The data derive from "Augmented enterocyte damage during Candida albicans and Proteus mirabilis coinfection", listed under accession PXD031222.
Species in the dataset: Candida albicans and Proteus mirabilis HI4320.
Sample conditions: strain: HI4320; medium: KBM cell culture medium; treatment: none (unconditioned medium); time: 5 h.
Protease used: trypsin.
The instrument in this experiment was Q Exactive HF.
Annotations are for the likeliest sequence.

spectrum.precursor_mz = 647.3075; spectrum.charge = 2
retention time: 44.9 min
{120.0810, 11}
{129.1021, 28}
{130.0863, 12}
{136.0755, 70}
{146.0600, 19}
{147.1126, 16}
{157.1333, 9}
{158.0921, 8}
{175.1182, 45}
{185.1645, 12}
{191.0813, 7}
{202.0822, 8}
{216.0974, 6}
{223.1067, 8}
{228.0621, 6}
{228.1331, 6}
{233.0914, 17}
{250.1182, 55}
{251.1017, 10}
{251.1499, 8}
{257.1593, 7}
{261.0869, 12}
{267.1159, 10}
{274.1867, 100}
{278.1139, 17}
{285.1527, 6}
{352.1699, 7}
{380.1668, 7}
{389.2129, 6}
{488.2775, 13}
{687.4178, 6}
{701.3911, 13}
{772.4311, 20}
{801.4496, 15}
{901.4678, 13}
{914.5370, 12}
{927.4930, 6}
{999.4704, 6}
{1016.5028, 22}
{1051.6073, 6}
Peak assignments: 136.0755 [Imm-Y], 158.0921 [y1-NH3], 175.1182 [y1], 250.1182 [a2], 257.1593 [y2-NH3], 261.0869 [b2-NH3], 274.1867 [y2], 278.1139 [b2], 285.1527 [internal ANV], 389.2129 [y3], 488.2775 [y4], 701.3911 [y6], 772.4311 [y7], 901.4678 [y8], 999.4704 [y9-NH3], 1016.5028 [y9]
Assignment: NYDEANVVDVR (prob. 99%)
Precursor error: +0.6 ppm | Share of listed intensity explained: 62% | Cleavages seen: 8 of 10 | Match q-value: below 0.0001 | Protein match: Secreted 5'-nucleotidase (PMI0047, B4F2Y3) | Precursor neutral mass: 1292.600 Da